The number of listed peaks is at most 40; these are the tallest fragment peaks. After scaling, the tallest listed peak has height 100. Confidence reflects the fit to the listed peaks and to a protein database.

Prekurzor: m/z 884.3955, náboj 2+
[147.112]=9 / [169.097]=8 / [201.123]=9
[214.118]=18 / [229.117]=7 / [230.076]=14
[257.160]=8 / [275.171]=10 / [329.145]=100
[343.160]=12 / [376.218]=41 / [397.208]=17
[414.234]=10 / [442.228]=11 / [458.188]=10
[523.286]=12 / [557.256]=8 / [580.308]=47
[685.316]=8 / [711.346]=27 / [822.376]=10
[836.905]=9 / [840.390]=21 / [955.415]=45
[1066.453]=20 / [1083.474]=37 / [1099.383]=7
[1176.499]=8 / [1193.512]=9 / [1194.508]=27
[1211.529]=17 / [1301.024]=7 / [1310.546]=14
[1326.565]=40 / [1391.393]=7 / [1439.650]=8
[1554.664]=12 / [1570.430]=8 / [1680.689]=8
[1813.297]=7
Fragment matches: y1 at 147.112, y2 at 275.171, y3 at 376.218, y4 at 523.286, y5 at 580.308, y6 at 711.346, y7 at 840.390, y8 at 955.415, y9 at 1083.474, y10 at 1211.529, y11 at 1326.565, y12 at 1439.650, y13 at 1554.664, b2 at 214.118, b3 at 329.145, b4 at 442.228, b5 at 557.256, b6 at 685.316, y2-H2O at 257.160, y7-H2O at 822.376, y9-NH3 at 1066.453, y10-H2O at 1193.512, y10-NH3 at 1194.508, a4 at 414.234, int(DL-CO) at 201.123, int(DL) at 229.117, int(ND) at 230.076, int(NDL) at 343.160, int(NDLD) at 458.188
Sequences that fit:
- VNDLDQQDEMGFTQK - 0.99
PTMs: none
Chemical formula: C73H114N20O29S
Error: -1.0 ppm
Share of listed intensity explained: 86%
Cleavages seen: 13 of 14
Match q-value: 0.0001
Observed mass: 1766.776 Da
Stretches of unproven order: V1-N2

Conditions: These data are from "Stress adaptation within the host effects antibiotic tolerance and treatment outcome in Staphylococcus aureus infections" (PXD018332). Derived from Staphylococcus aureus. Recorded for this sample: extract: insoluble protein fraction, trypsin digest. The proteins underwent trypsin digestion. Note that the instrument was Q Exactive.